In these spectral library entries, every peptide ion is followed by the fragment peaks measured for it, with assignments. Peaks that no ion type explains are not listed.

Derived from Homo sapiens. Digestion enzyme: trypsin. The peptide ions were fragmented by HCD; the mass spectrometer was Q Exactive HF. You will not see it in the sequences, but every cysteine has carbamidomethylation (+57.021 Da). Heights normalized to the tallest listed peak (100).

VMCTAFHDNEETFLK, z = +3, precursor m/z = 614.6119
120.081 -- 50 = imm. F
129.102 -- 27 = y1-H2O
130.086 -- 28 = y1-NH3
133.043 -- 23 = imm. C(cam)
147.113 -- 35 = y1
173.092 -- 4 = internal TA
203.121 -- 100 = a2
231.117 -- 13 = b2
234.092 -- 4 = internal CT-CO
242.187 -- 4 = y2-H2O
244.075 -- 10 = internal CT-H2O
253.094 -- 4 = internal HD
260.198 -- 24 = y2
262.085 -- 13 = internal CT
285.135 -- 4 = internal FH
292.078 -- 10 = internal MC
315.113 -- 16 = internal CTA-H2O
333.123 -- 21 = internal CTA
407.264 -- 13 = y3
508.312 -- 13 = y4
566.764 -- 9 = y9^2
806.359 -- 8 = y13^2
880.440 -- 13 = y7
995.465 -- 28 = y8
1132.529 -- 33 = y9
1279.594 -- 13 = y10
1350.625 -- 4 = y11
Match confidence: 0.99